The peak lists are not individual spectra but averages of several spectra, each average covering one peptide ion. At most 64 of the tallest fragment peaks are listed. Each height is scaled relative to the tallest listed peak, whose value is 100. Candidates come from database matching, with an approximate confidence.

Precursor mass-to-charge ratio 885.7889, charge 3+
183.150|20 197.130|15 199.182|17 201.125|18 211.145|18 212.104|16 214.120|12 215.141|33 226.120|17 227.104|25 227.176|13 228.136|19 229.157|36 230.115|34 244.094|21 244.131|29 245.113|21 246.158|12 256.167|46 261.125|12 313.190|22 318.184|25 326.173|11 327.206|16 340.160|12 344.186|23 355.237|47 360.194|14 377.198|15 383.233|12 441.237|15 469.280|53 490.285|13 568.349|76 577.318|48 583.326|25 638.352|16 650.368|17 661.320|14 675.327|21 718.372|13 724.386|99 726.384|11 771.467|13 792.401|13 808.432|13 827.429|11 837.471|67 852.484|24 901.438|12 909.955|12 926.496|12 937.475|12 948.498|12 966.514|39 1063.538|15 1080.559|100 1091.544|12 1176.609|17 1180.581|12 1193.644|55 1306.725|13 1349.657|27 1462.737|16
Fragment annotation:
| m/z | ion |
|---|---|
| 246.158 | y2 +AR |
| 377.198 | y3 +M |
| 490.285 | y4 +L |
| 577.318 | y5 +S |
| 724.386 | y6 +F |
| 837.471 | y7 +L |
| 966.514 | y8 +E |
| 1080.559 | y9 +N |
| 1193.644 | y10 +L |
| 1306.725 | y11 +L |
| 318.184 | b3 +LGF |
| 792.401 | b7 |
| 1349.657 | b12 |
| 675.327 | b12(2+) |
| 1462.737 | b13 +L |
| 909.955 | b16(2+) +LNE |
| 948.498 | y8-H2O |
| 1063.538 | y9-NH3 |
| 1176.609 | y10-NH3 |
| 901.438 | b16-NH3(2+) |
| 199.182 | int. LL-CO |
| 201.125 | int. SL |
| 227.176 | int. LL |
| 228.136 | int. LN |
| 244.094 | int. NE |
| 326.173 | int. TEL-H2O |
| 344.186 | int. TEL |
Interpretation: LGFMTELKEDNALLNELFSLMAR
Confidence: confident, 99%
Chemical formula: C118H191N29O36S2; Matched intensity: 48%; Residues whose order the peaks leave open: L1-F3, M4-L7, K8-A12, A22-R23

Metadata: Sample organism: Escherichia coli. Dissociation method: HCD.